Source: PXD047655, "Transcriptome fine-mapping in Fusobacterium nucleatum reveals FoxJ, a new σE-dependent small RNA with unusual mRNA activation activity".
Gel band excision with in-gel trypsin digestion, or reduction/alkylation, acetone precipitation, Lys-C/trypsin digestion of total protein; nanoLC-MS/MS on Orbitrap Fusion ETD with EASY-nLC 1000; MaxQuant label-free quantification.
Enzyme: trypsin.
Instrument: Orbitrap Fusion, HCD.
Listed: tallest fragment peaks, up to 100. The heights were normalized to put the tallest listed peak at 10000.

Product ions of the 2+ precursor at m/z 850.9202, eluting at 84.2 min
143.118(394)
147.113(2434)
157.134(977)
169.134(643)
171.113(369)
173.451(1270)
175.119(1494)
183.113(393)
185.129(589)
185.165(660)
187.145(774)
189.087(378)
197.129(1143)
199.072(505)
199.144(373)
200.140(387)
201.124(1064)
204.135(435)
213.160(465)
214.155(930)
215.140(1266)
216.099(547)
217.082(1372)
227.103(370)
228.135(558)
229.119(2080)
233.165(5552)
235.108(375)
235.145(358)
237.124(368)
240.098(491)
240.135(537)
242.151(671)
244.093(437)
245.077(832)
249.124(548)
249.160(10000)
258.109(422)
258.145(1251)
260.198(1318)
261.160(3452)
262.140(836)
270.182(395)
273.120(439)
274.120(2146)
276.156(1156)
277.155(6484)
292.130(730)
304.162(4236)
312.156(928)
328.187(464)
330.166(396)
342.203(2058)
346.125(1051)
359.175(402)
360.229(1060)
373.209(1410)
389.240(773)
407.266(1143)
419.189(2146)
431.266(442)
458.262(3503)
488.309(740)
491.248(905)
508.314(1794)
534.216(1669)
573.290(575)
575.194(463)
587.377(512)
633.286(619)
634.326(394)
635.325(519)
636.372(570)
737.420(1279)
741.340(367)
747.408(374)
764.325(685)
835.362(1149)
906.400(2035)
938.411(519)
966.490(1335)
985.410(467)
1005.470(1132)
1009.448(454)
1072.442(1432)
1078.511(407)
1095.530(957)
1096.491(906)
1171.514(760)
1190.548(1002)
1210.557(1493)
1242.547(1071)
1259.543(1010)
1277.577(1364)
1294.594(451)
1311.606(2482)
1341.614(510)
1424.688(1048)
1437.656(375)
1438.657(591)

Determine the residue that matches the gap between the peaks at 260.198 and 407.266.
For a gap of 147.068, the match is phenylalanine (F), with residue mass 147.068.

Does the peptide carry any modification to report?
The answer is no.

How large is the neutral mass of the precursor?
It is 1699.826 Da, since (m/z − 1.00728) × 2 gives that value.

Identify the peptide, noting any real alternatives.
IYLTDENDTQTFLK
Conf.: secure, 99%

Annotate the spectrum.
y1 = 147.113 | a2 = 249.160 | y2 = 260.198 | b2 = 277.155 | internal LTD-H2O = 312.156 | internal LTD = 330.166 | internal TDE = 346.125 | y3 = 407.266 | y4 = 508.314 | y5 = 636.372 | y6 = 737.420 | y8 = 966.490 | y9-NH3 = 1078.511 | y9 = 1095.530 | y10 = 1210.557 | y11 = 1311.606 | y12 = 1424.688

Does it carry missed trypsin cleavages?
It has none.

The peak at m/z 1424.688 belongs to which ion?
The identity of the m/z 1424.688 peak is y12: the last 12 residues (LTDENDTQTFLK), charge 1+.

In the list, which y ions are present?
y1, y2, y3, y4, y5, y6, y8, y9, y10, y11 and y12.

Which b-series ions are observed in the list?
b2.